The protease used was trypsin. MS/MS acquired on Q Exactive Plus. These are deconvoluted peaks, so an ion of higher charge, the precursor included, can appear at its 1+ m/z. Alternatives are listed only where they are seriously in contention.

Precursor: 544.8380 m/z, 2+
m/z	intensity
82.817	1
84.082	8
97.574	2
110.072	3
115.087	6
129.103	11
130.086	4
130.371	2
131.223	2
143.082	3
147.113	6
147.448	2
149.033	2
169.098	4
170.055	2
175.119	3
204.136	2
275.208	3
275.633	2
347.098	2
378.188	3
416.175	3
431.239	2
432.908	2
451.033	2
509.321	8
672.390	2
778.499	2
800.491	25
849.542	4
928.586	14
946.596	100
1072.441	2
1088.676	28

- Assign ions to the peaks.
  y1 = 147.11; y2 = 275.21; y4 = 509.32; y6 = 778.50; y7 = 849.54; y8 = 946.60; b2 = 143.08; y1-H2O = 129.10; y1-NH3 = 130.09; a2 = 115.09; p = 1088.68; int. AP = 169.10; int. PAIRPH = 672.39; Imm-K-NH3 = 84.08; Imm-H = 110.07

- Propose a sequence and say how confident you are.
  AAPAIRPHKK
Confidence: 99%
Could also be: none found

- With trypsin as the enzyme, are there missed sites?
  Yes, 1; the enzyme did not cut after K9.

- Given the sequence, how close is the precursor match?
  The theoretical value, m/z 544.8380, yields a relative error of 0.0 ppm.

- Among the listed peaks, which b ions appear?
  b2.

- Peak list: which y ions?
  y1, y2, y4, y6, y7 and y8.